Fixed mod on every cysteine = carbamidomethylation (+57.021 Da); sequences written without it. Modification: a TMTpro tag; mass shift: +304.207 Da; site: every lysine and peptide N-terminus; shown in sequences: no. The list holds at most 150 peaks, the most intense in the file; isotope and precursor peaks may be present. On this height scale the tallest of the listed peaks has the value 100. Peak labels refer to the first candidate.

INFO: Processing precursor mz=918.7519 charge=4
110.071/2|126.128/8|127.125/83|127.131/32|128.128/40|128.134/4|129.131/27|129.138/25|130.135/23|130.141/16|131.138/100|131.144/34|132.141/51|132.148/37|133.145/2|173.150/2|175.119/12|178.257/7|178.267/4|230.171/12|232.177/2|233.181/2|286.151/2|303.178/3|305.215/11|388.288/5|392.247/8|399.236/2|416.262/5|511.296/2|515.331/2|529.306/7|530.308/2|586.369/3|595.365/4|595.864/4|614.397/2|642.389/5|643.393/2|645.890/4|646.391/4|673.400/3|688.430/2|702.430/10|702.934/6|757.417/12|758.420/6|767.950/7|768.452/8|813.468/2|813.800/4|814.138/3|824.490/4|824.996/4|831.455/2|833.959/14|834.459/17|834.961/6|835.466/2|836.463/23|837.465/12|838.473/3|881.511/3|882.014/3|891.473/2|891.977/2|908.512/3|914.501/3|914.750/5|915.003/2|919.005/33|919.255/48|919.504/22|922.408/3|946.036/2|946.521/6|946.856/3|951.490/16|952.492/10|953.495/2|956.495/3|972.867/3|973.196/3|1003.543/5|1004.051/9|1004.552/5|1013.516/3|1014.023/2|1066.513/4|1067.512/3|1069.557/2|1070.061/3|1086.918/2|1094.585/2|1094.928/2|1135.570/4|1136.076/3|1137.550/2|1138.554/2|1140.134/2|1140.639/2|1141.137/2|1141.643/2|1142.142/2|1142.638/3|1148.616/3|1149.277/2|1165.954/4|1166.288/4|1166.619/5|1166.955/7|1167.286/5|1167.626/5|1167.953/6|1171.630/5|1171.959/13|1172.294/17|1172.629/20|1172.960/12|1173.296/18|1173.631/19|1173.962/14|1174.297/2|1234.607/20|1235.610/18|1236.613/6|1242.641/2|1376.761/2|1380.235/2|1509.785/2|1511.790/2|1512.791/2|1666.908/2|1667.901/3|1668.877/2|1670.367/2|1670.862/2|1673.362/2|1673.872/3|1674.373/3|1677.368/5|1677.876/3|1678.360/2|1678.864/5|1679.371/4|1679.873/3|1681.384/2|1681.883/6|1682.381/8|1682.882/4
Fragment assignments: 175.119: y1; 303.178: y2; 416.262: y3; 515.331: y4; 586.369: y5; 673.400: y6; 836.463: y7; 951.490: y8; 1066.513: y9; 1137.550: y10; 1234.607: y11; 1666.908: y12; 833.959: y12²⁺; 891.473: y13²⁺; 1069.557: y16²⁺; 392.247: b1; 529.306: b2; 642.389: b3; 757.417: b4; 595.365: b5²⁺; 645.890: b6²⁺; 702.430: b7²⁺; 767.950: b8²⁺; 824.490: b9²⁺; 881.511: b10²⁺; 946.036: b11²⁺; 1003.543: b12²⁺; 813.468: b13³⁺; 286.151: y2-NH3; 399.236: y3-NH3; 511.296: b2-H2O; 614.397: a3; 914.501: prec-NH3⁴⁺; 110.071: immonium H; 305.215: intact tag; 126.128: tag reporter; 127.125: tag reporter; 127.131: tag reporter; 128.128: tag reporter; 128.134: tag reporter; 129.131: tag reporter; 129.138: tag reporter; 130.135: tag reporter; 130.141: tag reporter; 131.138: tag reporter; 131.144: tag reporter; 132.141: tag reporter; 132.148: tag reporter; 133.145: tag reporter; 530.308: b2 isotope; 595.864: b5²⁺ isotope; 643.393: b3 isotope; 646.391: b6²⁺ isotope; 702.934: b7²⁺ isotope; 758.420: b4 isotope; 768.452: b8²⁺ isotope; 813.800: b13³⁺ isotope; 814.138: b13³⁺ 2nd isotope; 824.996: b9²⁺ isotope; 834.459: y12²⁺ isotope; 834.961: y12²⁺ 2nd isotope; 835.466: y12²⁺ 3rd isotope; 837.465: y7 isotope; 838.473: y7 2nd isotope; 882.014: b10²⁺ isotope; 891.977: y13²⁺ isotope; 914.750: prec-NH3⁴⁺ isotope; 915.003: prec-NH3⁴⁺ 2nd isotope; 952.492: y8 isotope; 953.495: y8 2nd isotope; 1004.051: b12²⁺ isotope; 1004.552: b12²⁺ 2nd isotope; 1067.512: y9 isotope; 1070.061: y16²⁺ isotope; 1138.554: y10 isotope; 1235.610: y11 isotope; 1236.613: y11 2nd isotope; 1667.901: y12 isotope
Potential peptides:
1. SHIDKTLMLNEDKPADDYSAVLQR (99%)
Modified residues: only the fixed ones | Calculated mass: 3670.9810 Da | Bonds covered: 23 of 23 | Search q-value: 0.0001 | Protein: Sarcalumenin (Srl, Q7TQ48) | Position in protein: 35-58 | Species: Mus musculus | Order not fixed by the main ion series: none

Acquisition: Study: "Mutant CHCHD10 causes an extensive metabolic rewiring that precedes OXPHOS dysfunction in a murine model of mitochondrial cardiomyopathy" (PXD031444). Organism(s): Mus musculus. The sample: material: heart. Enzymatic digestion was performed using trypsin. How were the spectra acquired? On Orbitrap Fusion Lumos, using HCD.